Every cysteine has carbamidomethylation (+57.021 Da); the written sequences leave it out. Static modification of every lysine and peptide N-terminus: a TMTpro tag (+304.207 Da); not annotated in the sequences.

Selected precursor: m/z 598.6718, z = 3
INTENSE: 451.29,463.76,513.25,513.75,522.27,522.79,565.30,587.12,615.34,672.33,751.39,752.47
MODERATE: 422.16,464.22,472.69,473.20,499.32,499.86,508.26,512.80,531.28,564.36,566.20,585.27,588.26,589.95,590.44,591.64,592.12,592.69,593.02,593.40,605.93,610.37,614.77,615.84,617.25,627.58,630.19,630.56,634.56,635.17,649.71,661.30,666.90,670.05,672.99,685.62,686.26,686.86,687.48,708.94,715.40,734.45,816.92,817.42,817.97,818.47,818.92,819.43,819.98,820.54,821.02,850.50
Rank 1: HCLQTVWNK
P(correct): 99%
Chemical formula: C68[13C]14H130N18[15N]4O20S
Calculated monoisotopic mass: 1792.9904 Da
Precursor error: +1.8 ppm
Bonds covered: 6 of 8
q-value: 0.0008
Neutral mass: 1792.994 Da
Interpreted peaks:
y3 751.39
b6-H2O(2+) 513.25
b6(2+) 522.27
y2 565.30
b7(2+) 615.34
b8(2+) 672.33
b5-H2O(2+) 463.76
y3 iso1 752.47
y1 451.29
b5(2+) 472.69
b4(2+) 422.16
y2 iso1 566.20
y4 850.50
b3 715.40

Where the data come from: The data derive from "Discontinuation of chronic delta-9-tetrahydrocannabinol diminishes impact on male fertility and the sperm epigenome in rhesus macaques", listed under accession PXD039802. Sample organism: Macaca mulatta. Conditions of this sample: run type: fraction series; material: seminal fluid; mixed conditions: pre-THC, moderate THC, heavy THC and post-discontinuation samples plus pooled reference. Enzymatic digestion was performed using trypsin. The data come from Orbitrap Fusion. The fragment scans are low resolution (about ±0.5 m/z).